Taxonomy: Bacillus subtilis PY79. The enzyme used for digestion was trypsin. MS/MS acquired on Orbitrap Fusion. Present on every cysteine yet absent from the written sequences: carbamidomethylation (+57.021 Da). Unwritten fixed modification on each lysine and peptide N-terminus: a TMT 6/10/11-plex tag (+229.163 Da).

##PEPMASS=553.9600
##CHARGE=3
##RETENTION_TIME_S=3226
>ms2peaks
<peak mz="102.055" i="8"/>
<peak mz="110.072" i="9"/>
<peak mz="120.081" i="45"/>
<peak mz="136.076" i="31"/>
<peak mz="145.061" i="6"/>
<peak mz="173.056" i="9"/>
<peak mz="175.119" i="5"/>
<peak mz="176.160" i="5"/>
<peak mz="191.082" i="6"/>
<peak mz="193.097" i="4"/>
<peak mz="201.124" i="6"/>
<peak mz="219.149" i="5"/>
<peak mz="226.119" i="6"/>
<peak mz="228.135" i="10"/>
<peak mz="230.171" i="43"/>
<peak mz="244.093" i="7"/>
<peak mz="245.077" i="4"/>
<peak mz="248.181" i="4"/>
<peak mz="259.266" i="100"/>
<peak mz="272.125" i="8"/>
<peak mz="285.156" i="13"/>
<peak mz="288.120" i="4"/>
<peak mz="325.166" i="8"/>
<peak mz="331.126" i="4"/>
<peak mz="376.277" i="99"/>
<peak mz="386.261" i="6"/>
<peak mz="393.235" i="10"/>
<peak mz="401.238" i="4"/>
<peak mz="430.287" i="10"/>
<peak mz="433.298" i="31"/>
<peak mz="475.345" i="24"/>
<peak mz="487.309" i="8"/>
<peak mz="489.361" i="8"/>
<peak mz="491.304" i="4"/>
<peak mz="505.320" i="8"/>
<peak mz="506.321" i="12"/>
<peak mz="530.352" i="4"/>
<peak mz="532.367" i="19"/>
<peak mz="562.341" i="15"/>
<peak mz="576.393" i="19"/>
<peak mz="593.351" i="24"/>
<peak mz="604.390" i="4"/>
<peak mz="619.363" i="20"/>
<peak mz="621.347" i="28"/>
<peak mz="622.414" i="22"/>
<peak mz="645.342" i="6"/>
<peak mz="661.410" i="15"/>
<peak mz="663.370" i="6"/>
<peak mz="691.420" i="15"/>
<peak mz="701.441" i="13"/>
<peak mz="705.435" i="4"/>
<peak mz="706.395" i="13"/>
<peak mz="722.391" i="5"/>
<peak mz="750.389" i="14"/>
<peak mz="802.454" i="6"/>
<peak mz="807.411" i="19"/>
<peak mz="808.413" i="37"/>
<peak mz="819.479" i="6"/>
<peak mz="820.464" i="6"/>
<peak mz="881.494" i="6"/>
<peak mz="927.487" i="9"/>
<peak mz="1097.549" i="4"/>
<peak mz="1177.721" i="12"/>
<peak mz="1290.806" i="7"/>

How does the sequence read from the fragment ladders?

Neutral precursor mass: 1658.858 Da, from m/z 553.9600 at charge 3+.

y series, C-terminal end first, starting from the mass of water plus a proton (19.018):
y1 376.277: +357.259 = K(+229.16)
y2 505.320: +129.043 = E
y3 562.341: +57.021 = G
y4 619.363: +57.022 = G
y5 706.395: +87.032 = S
From the final y ion to the whole peptide (MH+): 953.47 = an unassigned stretch

Reading the b ions from the N-terminus, with a proton (1.007) as the start:
b1 393.235: +392.228 = Y with the terminal +229.16
b2 506.321: +113.086 = L/I
b3 621.347: +115.026 = a mass that would fit D
b4 750.389: +129.042 = E
b5 807.411: +57.022 = G

From b 807.411, y 706.395 and the neutral mass: 147.07 = F

The steps fix YL{115.026}EGFSGGEK, where a mass stands for residues that they leave open. I and L are not distinguished.

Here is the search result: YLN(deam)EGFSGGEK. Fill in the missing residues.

The gap of 115.026 is N(deam), calculated 115.027.
Total: 1658.856 Da calculated, 1658.858 Da from the precursor.

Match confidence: 99%
Peak annotations: 376.28 = y1 | 120.08 = immonium F | 230.17 = cleaved tag | 136.08 = immonium Y | 621.35 = b3 | 593.35 = a3 | 619.36 = y4 | 807.41 = b5 | 562.34 = y3 | 750.39 = b4 | 706.40 = y5 | 506.32 = b2 | 393.24 = b1 | 487.31 = y2-H2O | 505.32 = y2 | 102.06 = immonium E | 244.09 = int GGE | 722.39 = a4 | 331.13 = int SGGE